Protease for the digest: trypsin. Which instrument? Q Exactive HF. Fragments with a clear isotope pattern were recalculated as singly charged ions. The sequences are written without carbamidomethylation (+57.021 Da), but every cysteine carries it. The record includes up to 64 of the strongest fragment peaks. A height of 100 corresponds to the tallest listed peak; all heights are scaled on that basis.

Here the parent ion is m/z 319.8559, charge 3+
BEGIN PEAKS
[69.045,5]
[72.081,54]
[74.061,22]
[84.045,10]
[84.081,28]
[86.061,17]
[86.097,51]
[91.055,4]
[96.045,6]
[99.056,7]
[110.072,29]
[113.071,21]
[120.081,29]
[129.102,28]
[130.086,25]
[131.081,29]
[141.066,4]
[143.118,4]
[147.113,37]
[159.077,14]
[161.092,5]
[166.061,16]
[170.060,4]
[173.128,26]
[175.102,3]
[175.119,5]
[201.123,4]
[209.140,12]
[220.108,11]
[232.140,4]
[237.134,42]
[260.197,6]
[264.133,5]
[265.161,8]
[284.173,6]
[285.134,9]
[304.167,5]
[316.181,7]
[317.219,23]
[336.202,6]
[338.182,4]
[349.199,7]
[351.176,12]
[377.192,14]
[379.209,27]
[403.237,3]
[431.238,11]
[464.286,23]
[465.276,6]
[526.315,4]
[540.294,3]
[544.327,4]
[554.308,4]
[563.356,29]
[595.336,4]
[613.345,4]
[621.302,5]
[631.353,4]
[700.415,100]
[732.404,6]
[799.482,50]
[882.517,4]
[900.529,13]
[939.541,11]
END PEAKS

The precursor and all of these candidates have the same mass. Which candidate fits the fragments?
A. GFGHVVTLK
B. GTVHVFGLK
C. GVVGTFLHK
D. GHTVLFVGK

GTVHVFGLK, candidate B. Compare the matched b and y ions: 4 for A, 10 for B, 5 for C and 4 for D.

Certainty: 0.99
Peak identities: y6 (700.415), imm. V (72.081), imm. L/I (86.097), y7 (799.482), internal VH (237.134), y1 (147.113), y5 (563.356), imm. H (110.072), imm. F (120.081), a2 (131.081), y1-H2O (129.102), imm. K-NH3 (84.081), internal TV-CO (173.128), y1-NH3 (130.086), y4 (464.286), y3 (317.219), y1++ (74.061), b2 (159.077), b4-H2O (377.192), y8 (900.529), internal VH-CO (209.140), y2 (260.197), internal VHV (336.202), internal VFG (304.167), b2-H2O (141.066), internal TV (201.123), y8-H2O (882.517), internal TVH (338.182)